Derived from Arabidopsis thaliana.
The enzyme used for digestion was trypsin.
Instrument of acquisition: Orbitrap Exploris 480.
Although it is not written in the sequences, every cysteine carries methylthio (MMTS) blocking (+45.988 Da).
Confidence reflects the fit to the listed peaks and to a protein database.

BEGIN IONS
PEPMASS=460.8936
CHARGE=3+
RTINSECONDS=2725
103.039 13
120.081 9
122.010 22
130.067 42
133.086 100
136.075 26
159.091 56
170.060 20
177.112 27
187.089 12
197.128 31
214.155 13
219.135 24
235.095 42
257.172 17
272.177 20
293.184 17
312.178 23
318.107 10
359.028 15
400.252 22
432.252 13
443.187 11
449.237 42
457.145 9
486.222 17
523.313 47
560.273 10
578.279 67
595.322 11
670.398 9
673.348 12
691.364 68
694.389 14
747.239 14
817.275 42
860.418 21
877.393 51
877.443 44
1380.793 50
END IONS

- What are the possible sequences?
  QLCIWIEHHR
Conf.: almost certain

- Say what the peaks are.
  312.178 y2
449.237 y3
578.279 y4
691.364 y5
877.443 y6
560.273 y4-H2O
673.348 y5-H2O
860.418 y6-NH3
486.222 b4-H2O
214.155 a2
159.091 imm W

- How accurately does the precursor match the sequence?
  Expected m/z 460.8936; deviation -0.1 ppm.

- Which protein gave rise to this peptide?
  NAB domain-containing protein (At1g64330, A0A5S9WRX0), residues 521 to 530 (other genes whose proteins hold it: 2).

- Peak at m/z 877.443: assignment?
  The ion at m/z 877.443 is y6, corresponding to the last 6 residues (WIEHHR), charge 1+.